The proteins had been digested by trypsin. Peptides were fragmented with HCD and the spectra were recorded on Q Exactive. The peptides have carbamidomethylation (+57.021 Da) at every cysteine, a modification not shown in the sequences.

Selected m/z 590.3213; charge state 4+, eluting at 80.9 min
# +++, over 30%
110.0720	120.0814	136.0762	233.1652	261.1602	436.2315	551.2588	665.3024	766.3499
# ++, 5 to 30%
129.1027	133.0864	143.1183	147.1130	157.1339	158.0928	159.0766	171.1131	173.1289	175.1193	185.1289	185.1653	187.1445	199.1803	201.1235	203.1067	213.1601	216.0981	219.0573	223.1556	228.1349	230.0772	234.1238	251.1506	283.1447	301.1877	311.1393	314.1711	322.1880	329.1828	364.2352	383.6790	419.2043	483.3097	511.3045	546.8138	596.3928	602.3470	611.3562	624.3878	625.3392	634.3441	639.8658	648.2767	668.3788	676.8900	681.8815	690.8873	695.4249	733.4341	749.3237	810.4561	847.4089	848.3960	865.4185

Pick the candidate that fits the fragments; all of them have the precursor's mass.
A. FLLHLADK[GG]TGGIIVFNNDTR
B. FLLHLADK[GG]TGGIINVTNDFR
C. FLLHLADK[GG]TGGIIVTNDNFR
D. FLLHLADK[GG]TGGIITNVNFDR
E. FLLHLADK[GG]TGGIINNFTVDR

C

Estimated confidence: 99%
Peak assignments: 110.0720 Imm-H, 120.0814 Imm-F, 143.1183 internal-GI-CO, 157.1339 internal-LA-CO, 158.0928 y1-NH3+, 159.0766 internal-TG, 171.1131 internal-GI, 173.1289 internal-VT-CO, 175.1193 y1+, 185.1289 internal-LA, 185.1653 internal-IV-CO, 201.1235 internal-VT, 213.1601 internal-IV, 216.0981 internal-TN, 223.1556 internal-LH-CO, 228.1349 internal-GGI, 230.0772 internal-ND, 233.1652 a2+, 251.1506 internal-LH, 261.1602 b2+, 322.1880 y2+, 329.1828 internal-TGGI, 364.2352 internal-LLH, 383.6790 y6++, 419.2043 y3-NH3+, 436.2315 y3+, 483.3097 a4+, 511.3045 b4+, 551.2588 y4+, 596.3928 a5+, 624.3878 b5+, 625.3392 b11-H2O++, 634.3441 b11++, 648.2767 y5-NH3+, 665.3024 y5+, 681.8815 b12-H2O++, 690.8873 b12++, 695.4249 b6+, 749.3237 y6-NH3+, 766.3499 y6+, 810.4561 b7+, 847.4089 y7-H2O+, 848.3960 y7-NH3+, 865.4185 y7+